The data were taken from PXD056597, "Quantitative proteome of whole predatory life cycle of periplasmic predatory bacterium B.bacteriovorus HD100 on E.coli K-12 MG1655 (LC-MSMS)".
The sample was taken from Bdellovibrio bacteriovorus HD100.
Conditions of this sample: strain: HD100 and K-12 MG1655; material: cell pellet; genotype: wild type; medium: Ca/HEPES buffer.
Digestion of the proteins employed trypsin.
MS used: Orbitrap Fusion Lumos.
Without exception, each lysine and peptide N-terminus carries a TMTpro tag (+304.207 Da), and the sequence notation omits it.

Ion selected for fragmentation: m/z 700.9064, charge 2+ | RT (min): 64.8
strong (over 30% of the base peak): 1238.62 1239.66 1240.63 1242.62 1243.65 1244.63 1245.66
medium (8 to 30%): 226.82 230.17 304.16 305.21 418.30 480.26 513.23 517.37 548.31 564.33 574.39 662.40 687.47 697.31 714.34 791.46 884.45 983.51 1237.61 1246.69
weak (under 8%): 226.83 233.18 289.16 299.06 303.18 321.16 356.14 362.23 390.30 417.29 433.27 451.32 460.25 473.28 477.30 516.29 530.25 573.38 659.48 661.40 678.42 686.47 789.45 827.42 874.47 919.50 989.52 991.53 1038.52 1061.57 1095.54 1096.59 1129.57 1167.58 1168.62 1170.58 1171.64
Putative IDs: {"LVGIPSPEER": "99%"}
Mods: only the fixed ones; Molecular formula: C56[13C]7H106N14[15N]2O19; Monoisotopic mass: 1399.7996 Da; Matched intensity: 22%; Bond coverage: 6 of 9; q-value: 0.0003; From protein: Putative oligopeptide transport system ATP-binding protein (appD, Q6ML33); Residues: 140-149; Protein's organism: Bdellovibrio bacteriovorus
Fragment ions: 304.16 [y2+], 305.21 [cleaved tag], 356.14 [PEE internal], 390.30 [a1+], 418.30 [b1+], 513.23 [y4-NH3+], 517.37 [b2+], 530.25 [y4+], 574.39 [b3+], 659.48 [a4+], 687.47 [b4+], 697.31 [y6-NH3+], 714.34 [y6+], 827.42 [y7+], 884.45 [y8+], 983.51 [y9+]
Likely also present: TASINLGM(+15.99)NSSALNIGGR (3+, m/z 699.38): 289.16 [y3+], 477.30 [b2+], 516.29 [y5+], 564.33 [b3+], 791.46 [b5+], 874.47 [y9+]